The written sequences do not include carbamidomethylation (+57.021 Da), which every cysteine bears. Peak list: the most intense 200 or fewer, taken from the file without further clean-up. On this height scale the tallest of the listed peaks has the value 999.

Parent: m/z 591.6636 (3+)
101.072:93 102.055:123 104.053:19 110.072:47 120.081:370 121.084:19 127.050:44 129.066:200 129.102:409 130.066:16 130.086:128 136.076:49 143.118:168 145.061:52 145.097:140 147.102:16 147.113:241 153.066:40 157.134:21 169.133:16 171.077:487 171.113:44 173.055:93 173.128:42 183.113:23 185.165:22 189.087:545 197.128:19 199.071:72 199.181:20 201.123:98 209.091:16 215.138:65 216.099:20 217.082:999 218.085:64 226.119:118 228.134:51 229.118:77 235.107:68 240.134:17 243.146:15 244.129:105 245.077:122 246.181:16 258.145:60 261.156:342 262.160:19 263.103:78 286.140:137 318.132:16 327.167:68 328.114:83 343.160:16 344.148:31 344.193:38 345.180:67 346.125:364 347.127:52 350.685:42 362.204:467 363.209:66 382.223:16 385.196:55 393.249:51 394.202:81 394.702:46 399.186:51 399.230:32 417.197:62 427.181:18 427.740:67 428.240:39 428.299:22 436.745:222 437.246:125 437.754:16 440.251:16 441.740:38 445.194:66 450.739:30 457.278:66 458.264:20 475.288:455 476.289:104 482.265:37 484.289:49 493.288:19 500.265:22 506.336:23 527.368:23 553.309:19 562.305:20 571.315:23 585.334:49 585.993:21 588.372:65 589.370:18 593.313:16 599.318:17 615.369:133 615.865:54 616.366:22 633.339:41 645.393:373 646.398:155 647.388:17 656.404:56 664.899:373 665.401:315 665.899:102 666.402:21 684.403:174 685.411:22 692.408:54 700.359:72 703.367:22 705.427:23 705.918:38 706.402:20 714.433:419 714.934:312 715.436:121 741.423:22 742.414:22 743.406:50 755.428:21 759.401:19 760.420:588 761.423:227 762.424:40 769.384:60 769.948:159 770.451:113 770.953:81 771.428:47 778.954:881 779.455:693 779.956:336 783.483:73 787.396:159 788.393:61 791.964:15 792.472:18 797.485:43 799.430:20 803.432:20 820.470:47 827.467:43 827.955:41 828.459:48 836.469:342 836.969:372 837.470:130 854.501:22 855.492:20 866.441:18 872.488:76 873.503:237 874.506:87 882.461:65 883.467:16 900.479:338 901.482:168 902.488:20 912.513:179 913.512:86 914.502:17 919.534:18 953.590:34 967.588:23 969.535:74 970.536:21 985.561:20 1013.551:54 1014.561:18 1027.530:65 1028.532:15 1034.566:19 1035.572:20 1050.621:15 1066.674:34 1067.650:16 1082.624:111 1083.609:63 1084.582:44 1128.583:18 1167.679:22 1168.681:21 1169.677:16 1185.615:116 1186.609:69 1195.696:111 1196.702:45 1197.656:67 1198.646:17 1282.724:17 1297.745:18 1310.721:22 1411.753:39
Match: TDEVVRSLIDGILTNK
Conf.: firm
Mods: none; Elemental formula: C76H133N21O27; Error: +0.6 ppm; Protein: 17-beta-hydroxysteroid dehydrogenase 13 (HSD17B13, Q7Z5P4); Protein positions: 239-254; Taxon: Homo sapiens; Precursor neutral mass: 1771.969 Da; Residues the ladder does not order: none
Peak labels:
102.055: imm. E
129.102: y1-H2O
130.086: y1-NH3
143.118: int(GI-CO)
145.061: int(DG-CO)
147.113: y1
171.113: int(GI)
173.055: int(DG)
173.128: int(SL-CO)
183.113: int(SL-H2O)
189.087: a2
197.128: int(LT-H2O)
199.071: b2-H2O
201.123: int(SL)
215.138: int(LT)
216.099: int(TN)
217.082: b2
218.085: b2 13C
229.118: int(EV)
243.146: y2-H2O
244.129: y2-NH3
245.077: int(DE)
261.156: y2
262.160: y2 13C
286.140: int(IDG)
318.132: a3
328.114: b3-H2O
344.148: int(DEV)
344.193: y3-H2O
345.180: y3-NH3
346.125: b3
347.127: b3 13C
350.685: b6 2+
362.204: y3
363.209: y3 13C
385.196: b7-H2O 2+
394.202: b7 2+
394.702: b7 2+ 13C
417.197: a4
427.181: b4-H2O
441.740: b8-H2O 2+
445.194: b4
450.739: b8 2+
457.278: y4-H2O
458.264: y4-NH3
475.288: y4
476.289: y4 13C
484.289: int(EVVR)
585.993: precursor-NH3 3+
588.372: y5
589.370: y5 13C
593.313: b11 2+
615.369: y11 2+
615.865: y11 2+ 13C
616.366: y11 2+ 13C2
645.393: y6
646.398: y6 13C
664.899: y12 2+
665.401: y12 2+ 13C
665.899: y12 2+ 13C2
666.402: y12 2+ 13C3
700.359: b6
705.427: y13-H2O 2+
705.918: y13-NH3 2+
714.433: y13 2+
714.934: y13 2+ 13C
715.436: y13 2+ 13C2
742.414: y7-H2O
759.401: a7
760.420: y7
761.423: y7 13C
762.424: y7 13C2
769.384: b7-H2O
769.948: y14-H2O 2+
770.451: y14-H2O 2+ 13C
770.953: y14-H2O 2+ 13C2
778.954: y14 2+
779.455: y14 2+ 13C
779.956: y14 2+ 13C2
787.396: b7
788.393: b7 13C
827.467: y15-H2O 2+
827.955: y15-NH3 2+
828.459: y15-NH3 2+ 13C
836.469: y15 2+
836.969: y15 2+ 13C
837.470: y15 2+ 13C2
855.492: y8-H2O
872.488: a8
873.503: y8
874.506: y8 13C
882.461: b8-H2O
883.467: b8-H2O 13C
900.479: b8
901.482: b8 13C
902.488: b8 13C2
1128.583: b10
1185.615: b11
1186.609: b11 13C

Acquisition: The sample was taken from Homo sapiens. The sample: method: Q Exactive, LC-MS/MS. Tandem mass spectra were obtained by HCD.